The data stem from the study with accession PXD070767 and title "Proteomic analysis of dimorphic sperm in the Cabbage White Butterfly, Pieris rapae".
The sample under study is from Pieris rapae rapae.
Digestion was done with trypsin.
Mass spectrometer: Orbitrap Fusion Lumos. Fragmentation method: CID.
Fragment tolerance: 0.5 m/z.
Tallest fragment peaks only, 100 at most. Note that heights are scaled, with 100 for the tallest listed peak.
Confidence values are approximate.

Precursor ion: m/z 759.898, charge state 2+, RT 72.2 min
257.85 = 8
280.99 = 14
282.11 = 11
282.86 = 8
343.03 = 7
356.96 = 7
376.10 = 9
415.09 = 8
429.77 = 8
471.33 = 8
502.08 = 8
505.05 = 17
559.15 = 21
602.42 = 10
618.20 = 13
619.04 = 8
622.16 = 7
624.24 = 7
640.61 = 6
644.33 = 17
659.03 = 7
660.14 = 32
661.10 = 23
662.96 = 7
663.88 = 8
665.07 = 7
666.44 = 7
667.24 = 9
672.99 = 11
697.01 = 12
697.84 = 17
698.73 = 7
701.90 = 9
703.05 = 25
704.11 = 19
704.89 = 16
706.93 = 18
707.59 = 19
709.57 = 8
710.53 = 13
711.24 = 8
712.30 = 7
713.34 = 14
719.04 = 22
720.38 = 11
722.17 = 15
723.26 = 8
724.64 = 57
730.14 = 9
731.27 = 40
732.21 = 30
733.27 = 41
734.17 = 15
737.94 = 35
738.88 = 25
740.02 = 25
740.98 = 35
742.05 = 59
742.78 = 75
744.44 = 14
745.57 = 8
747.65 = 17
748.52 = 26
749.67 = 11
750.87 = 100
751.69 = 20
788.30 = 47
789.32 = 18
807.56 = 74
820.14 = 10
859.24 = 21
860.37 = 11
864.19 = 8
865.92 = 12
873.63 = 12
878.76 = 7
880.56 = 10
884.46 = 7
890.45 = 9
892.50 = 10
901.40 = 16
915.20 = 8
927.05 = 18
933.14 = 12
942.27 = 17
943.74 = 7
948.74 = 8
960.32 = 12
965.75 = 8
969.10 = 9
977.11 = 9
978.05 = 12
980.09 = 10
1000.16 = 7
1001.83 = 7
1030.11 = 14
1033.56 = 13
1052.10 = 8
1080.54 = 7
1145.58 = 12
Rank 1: IFIDELGATGNNVR
Estimated confidence: almost certain, 99%
Runners-up: none
Monoisotopic mass: 1517.7838 Da
Explained intensity: 20%
Backbone bonds with an ion: 6 of 13
From protein: phosphoglucomutase (alpha-D-glucose-1,6-bisphosphate-dependent) (PMACD_LOCUS13654, A0A821WQ82)
Protein positions: 235-248
Ions assigned:
- y4, 502.08
- y5, 559.15
- b5, 618.20
- y6, 660.14
- b6-H2O or y7-H2O, 713.34
- y7 or b6, 731.27
- prec-H2O 2+, 750.87
- y8, 788.30
- y8 iso1, 789.32
- y9, 901.40
- b9, 960.32
- y11, 1145.58